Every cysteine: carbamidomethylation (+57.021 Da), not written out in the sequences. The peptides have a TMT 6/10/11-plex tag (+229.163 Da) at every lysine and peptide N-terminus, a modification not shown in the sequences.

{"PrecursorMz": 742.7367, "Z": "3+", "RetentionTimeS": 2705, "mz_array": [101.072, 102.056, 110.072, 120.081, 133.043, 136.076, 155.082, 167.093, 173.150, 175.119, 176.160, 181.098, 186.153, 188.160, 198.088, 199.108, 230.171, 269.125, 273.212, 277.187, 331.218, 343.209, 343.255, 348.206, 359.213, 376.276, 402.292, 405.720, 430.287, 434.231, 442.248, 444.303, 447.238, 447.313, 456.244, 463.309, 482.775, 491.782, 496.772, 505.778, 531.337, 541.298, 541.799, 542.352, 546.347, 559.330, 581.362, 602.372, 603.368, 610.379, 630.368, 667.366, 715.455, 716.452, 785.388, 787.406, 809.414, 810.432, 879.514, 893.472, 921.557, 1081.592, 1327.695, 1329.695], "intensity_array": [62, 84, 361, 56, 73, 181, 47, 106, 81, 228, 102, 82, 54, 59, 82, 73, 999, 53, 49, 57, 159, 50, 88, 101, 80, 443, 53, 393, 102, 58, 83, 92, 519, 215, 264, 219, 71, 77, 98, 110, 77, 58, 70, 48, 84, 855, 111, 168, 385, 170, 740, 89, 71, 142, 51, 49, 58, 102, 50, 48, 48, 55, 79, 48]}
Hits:
- LTHNDTVATTYLGM[Oxidation]SK - confident, 99%
Chemical formula: C91[13C]8H162N22[15N]2O31S
Error: +5.2 ppm
Explained intensity: 52%
Bond coverage: 11 of 15
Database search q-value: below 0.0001
Protein match: Dysferlin (Dysf, Q9ESD7)
Location: 471-486
Taxon: Mus musculus
Neutral mass: 2225.188 Da
Fragment assignments: 110.072 (imm(H)); 136.076 (imm(Y)); 230.171 (tag ion); 343.255 (b1+); 348.206 (b4++); 376.276 (y1+); 405.720 (b5++); 444.303 (b2+); 447.238 (b6-H2O++); 456.244 (b6++); 463.309 (y2+); 496.772 (b7-H2O++); 505.778 (b7++); 541.298 (b8++); 541.799 (b8++ 13C); 546.347 (y3-CH4SO+); 581.362 (b3+); 603.368 (y4-CH4SO+); 667.366 (y4+); 716.452 (y5-CH4SO+); 810.432 (b5+); 879.514 (y6-CH4SO+); 893.472 (b6-H2O+); 1081.592 (b8+)

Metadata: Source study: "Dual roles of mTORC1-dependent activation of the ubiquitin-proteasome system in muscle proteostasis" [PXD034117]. Biological source: Mus musculus. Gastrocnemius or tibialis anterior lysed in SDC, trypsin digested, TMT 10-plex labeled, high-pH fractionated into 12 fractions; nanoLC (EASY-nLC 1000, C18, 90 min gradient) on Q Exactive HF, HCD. Recorded for this sample: material: skeletal muscle. The digest was prepared with trypsin. Spectra from Q Exactive HF.